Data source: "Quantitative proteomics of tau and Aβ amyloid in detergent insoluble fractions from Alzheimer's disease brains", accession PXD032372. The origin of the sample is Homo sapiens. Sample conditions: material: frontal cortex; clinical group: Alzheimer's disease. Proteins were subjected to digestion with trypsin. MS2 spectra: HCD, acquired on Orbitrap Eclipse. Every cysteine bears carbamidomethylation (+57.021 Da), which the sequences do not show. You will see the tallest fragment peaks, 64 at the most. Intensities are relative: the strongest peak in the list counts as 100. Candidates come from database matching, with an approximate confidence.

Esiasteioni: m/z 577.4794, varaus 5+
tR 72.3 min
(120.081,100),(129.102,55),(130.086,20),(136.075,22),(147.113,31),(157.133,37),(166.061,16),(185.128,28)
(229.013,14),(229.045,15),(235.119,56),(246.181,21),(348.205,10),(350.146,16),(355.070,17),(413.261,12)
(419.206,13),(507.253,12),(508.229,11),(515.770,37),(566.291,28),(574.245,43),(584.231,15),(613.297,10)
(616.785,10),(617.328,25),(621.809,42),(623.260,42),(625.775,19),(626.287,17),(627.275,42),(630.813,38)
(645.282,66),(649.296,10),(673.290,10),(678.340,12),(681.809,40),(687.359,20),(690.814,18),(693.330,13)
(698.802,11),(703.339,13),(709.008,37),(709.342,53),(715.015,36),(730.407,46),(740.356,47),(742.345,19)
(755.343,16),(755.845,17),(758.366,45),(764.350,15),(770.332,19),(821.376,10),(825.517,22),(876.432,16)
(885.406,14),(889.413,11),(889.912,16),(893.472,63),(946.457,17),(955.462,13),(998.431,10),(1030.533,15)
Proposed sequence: no peptide assigned
Observed mass: 2882.361 Da